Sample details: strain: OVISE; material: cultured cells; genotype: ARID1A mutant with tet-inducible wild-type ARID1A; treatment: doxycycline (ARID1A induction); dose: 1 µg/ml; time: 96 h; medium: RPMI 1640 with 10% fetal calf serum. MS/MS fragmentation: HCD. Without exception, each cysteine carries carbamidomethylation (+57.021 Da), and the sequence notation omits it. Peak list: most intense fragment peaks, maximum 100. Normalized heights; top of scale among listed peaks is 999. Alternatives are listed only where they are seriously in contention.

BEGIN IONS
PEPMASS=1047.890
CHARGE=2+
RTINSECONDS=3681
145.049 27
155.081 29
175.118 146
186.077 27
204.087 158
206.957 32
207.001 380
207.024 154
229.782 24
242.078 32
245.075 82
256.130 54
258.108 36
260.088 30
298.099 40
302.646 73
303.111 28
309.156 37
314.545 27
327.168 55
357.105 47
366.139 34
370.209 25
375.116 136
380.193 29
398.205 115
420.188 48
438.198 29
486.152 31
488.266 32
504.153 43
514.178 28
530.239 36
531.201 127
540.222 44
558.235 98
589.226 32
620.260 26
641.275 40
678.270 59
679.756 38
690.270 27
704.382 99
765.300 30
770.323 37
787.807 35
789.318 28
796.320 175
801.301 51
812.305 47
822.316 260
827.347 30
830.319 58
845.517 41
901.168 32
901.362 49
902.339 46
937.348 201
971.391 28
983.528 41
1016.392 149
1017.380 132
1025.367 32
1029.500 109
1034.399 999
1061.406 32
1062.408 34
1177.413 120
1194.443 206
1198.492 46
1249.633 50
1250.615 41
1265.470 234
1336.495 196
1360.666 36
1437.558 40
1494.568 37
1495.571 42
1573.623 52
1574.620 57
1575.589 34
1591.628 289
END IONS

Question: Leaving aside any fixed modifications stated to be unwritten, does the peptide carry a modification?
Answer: Yes, it bears deamidation on N13.

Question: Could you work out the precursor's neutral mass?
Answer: 2093.765 Da, calculated as (m/z − 1.00728) × 2.

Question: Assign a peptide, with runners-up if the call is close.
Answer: DGSDEPGTAACPN[+0.9840]GSFHCTN (high)

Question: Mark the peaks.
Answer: 155.081 [PG internal], 242.078 [b3-H2O], 245.075 [DE internal], 256.130 [PGT internal], 260.088 [b3], 298.099 [HC internal], 303.111 [AAC internal], 327.168 [PGTA internal], 357.105 [b4-H2O], 375.116 [b4], 398.205 [PGTAA internal], 486.152 [b5-H2O], 504.153 [b5], 514.178 [y4-NH3], 531.201 [y4], 558.235 [PGTAAC internal], 678.270 [y5], 765.300 [y6], 787.807 [y15-NH3(2+)], 796.320 [y15(2+)], 812.305 [b9-H2O], 822.316 [y7], 830.319 [b9], 901.362 [b10], 937.348 [y8], 1016.392 [y9-H2O], 1017.380 [y9-NH3], 1034.399 [y9], 1177.413 [y10-NH3], 1194.443 [y10], 1265.470 [y11], 1336.495 [y12], 1437.558 [y13], 1494.568 [y14], 1495.571 [y14 isotope], 1573.623 [y15-H2O], 1574.620 [y15-NH3], 1591.628 [y15]

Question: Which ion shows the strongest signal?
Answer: The m/z 1034.399 peak is y9, meaning the last 9 residues (PNGSFHCTN), charge 1+.